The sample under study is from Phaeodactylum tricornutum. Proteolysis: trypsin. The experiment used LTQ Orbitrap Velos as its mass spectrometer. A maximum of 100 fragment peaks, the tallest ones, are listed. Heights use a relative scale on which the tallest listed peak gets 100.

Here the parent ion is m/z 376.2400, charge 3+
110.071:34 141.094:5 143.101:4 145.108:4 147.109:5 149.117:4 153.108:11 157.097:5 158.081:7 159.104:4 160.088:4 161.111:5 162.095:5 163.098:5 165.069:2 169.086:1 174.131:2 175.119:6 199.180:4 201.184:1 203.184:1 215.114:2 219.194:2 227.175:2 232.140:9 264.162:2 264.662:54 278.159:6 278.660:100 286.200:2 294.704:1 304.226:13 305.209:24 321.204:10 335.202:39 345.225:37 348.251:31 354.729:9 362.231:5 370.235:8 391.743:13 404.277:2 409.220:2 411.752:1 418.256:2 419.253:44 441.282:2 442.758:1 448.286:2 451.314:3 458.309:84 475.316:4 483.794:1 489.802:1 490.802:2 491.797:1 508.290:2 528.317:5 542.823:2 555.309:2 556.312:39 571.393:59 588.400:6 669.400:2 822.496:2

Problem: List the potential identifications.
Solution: (itraq8)-GGHLLLGR (0.99)

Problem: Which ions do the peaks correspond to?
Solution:
175.119	y1
232.140	y2
345.225	y3
458.309	y4
571.393	y5
286.200	y5²⁺
354.729	y6²⁺
362.231	b1
419.253	b2
556.312	b3
278.660	b3²⁺
669.400	b4
335.202	b4²⁺
391.743	b5²⁺
448.286	b6²⁺
215.114	y2-NH3
441.282	y4-NH3
528.317	a3
370.235	p-H2O³⁺
199.180	int(LL-CO)
227.175	int(LL)
110.071	Imm-H